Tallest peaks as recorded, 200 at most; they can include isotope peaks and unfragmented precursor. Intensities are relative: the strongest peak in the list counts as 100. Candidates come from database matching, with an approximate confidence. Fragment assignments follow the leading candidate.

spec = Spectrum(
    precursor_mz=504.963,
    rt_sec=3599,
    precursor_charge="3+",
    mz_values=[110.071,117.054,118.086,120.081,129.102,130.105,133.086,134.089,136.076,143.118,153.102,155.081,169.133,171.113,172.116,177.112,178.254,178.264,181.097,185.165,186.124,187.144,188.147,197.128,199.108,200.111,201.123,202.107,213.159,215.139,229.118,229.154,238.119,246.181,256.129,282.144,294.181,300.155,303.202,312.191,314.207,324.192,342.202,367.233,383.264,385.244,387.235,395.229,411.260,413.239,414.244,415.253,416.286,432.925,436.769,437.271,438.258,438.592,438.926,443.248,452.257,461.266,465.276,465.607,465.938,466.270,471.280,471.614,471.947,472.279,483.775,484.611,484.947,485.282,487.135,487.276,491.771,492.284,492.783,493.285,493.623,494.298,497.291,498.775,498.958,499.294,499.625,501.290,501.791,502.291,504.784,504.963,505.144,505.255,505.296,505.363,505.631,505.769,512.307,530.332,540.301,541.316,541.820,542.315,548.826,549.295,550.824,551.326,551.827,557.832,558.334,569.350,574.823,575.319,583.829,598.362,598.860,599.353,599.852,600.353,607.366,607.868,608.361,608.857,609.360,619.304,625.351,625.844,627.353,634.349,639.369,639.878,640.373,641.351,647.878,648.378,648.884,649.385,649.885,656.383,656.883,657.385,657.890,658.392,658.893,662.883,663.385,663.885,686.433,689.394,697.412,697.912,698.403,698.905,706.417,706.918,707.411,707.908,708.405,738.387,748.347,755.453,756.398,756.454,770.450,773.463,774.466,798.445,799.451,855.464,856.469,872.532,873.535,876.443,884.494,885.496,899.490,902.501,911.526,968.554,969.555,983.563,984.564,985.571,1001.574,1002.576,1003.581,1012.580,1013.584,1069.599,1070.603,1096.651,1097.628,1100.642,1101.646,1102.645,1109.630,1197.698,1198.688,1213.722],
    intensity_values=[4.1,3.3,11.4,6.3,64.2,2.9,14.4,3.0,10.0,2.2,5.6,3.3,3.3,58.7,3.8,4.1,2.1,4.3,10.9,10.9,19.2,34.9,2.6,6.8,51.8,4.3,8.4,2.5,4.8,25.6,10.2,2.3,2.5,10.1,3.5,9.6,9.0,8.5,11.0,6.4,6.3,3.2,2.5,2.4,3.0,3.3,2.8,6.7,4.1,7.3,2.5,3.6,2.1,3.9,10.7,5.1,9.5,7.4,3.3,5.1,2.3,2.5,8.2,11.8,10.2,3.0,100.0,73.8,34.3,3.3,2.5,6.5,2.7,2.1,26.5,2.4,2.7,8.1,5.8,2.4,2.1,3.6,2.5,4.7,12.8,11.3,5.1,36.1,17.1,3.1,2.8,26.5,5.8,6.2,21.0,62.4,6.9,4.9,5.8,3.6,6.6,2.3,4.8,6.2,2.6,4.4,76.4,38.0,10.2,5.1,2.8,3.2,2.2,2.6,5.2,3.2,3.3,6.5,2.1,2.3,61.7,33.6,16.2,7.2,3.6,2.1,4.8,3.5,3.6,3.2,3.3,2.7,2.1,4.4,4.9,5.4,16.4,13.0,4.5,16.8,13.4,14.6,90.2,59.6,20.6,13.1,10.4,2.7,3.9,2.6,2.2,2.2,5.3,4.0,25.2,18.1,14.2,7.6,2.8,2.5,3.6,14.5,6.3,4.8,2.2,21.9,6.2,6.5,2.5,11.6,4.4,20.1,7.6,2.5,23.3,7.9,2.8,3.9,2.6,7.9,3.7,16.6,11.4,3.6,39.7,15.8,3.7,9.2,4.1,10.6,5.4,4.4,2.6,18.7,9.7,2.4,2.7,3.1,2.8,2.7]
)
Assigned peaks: y1 (118.086); y2 (246.181); y3 (303.202); y4 (416.286); y5 (530.332); y6 (686.433); y7 (773.463); y7++ (387.235); y8 (872.532); y8++ (436.769); y9 (1001.574); y9++ (501.290); y10 (1100.642); y10++ (550.824); y11 (1213.722); y11++ (607.366); y12++ (657.890); y12+++ (438.926); y13++ (706.417); y13+++ (471.280); b2 (199.108); b3 (300.155); b4 (413.239); b5 (512.307); b6 (641.351); b9++ (492.284); b10++ (549.295); b12++ (634.349); b13++ (698.403); y2-NH3 (229.154); y7-H2O (755.453); y10-H2O++ (541.820); y10-NH3++ (542.315); y11-H2O++ (598.362); y12-H2O++ (648.884); y13-H2O++ (697.412); b2-H2O (181.097); b3-H2O (282.144); b4-H2O (395.229); b5-H2O (494.298); b10-H2O++ (540.301); b12-H2O++ (625.351); b12-NH3++ (625.844); b13-H2O++ (689.394); a2 (171.113); a4 (385.244); prec-H2O+++ (498.958); prec+++ (504.963); internal LV-CO (185.165); internal GK (186.124); internal TL-CO (187.144); internal TL-H2O (197.128); internal VE-CO (201.123); internal LV (213.159); internal TL (215.139); internal VE (229.118); internal PTL-H2O (294.181); internal PTL (312.191); internal TLV (314.207); internal LVE-H2O (324.192); internal LVE (342.202); internal PTLV (411.260); internal TLVE (443.248); internal PTLVEV (639.369); a2 isotope (172.116); internal TL-CO isotope (188.147); b2 isotope (200.111); b4 isotope (414.244); y8++ isotope (437.271); y13+++ isotope (471.614); y13+++ 2nd isotope (471.947); y13+++ 3rd isotope (472.279); b9++ isotope (492.783); b9++ 2nd isotope (493.285); prec-H2O+++ isotope (499.294); prec-H2O+++ 2nd isotope (499.625); y9++ isotope (501.791); y9++ 2nd isotope (502.291); prec+++ isotope (505.296); prec+++ 2nd isotope (505.631); y10++ isotope (551.326); y10++ 2nd isotope (551.827); y11-H2O++ isotope (598.860); y11++ isotope (607.868); internal PTLVEV isotope (640.373); y12-H2O++ isotope (649.385); y12-H2O++ 2nd isotope (649.885); y12++ isotope (658.392); y12++ 2nd isotope (658.893); y13-H2O++ isotope (697.912); b13++ isotope (698.905); y13++ isotope (706.918); y7-H2O isotope (756.454); y7 isotope (774.466); y8 isotope (873.535); y9 isotope (1002.576); y9 2nd isotope (1003.581); y10 isotope (1101.646); y10 2nd isotope (1102.645)
ID: TPTLVEVSRNLGKV
Confidence: almost certain, 99%
Modified residues: none
Chemical formula: C66H117N19O21
Calculated monoisotopic mass: 1511.8671 Da
Explained intensity: 68%
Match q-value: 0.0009
Protein: Albumin (ALB, P02768)
Position in protein: 444-457
Taxon: Homo sapiens

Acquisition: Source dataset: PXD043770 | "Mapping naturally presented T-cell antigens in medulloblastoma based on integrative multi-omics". Organism of origin: Homo sapiens. Sample conditions: material: brain tumor tissue; clinical group: medulloblastoma; extract: HLA class II immunoprecipitation (Tü39 and L243). Protease treatment was omitted before the peptides were measured. Spectra were acquired by HCD fragmentation; the instrument was Orbitrap Fusion Lumos.